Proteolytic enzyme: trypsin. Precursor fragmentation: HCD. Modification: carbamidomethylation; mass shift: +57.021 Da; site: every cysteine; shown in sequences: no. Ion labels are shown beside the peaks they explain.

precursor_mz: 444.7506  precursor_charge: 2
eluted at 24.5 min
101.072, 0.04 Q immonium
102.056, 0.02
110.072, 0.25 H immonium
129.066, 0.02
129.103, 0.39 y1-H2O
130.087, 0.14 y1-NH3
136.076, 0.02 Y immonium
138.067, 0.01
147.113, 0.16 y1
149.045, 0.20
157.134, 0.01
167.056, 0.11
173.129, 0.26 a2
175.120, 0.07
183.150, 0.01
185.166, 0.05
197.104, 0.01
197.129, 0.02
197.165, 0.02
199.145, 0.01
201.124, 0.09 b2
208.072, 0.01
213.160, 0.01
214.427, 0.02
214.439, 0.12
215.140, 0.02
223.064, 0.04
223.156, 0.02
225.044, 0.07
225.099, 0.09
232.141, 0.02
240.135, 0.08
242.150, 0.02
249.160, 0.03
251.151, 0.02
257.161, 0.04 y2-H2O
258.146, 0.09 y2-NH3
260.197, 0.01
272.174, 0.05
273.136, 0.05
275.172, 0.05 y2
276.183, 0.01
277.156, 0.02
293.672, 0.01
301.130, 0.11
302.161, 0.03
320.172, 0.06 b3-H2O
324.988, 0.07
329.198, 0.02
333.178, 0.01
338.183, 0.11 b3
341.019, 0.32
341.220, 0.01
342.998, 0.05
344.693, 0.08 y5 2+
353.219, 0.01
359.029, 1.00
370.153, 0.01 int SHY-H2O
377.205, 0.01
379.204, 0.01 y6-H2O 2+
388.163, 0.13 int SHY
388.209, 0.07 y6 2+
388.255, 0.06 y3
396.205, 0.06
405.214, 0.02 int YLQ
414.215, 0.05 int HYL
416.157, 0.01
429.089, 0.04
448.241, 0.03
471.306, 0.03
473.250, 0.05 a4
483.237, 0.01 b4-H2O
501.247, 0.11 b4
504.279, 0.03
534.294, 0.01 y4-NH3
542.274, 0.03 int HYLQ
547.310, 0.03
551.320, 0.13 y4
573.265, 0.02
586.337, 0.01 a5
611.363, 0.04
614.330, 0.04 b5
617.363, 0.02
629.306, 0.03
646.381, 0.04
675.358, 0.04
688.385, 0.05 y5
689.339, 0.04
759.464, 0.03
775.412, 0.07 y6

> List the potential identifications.
1. LSHYLQK - secure, 99%

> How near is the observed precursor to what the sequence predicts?
m/z (calc) = 444.7505; error = +0.2 ppm.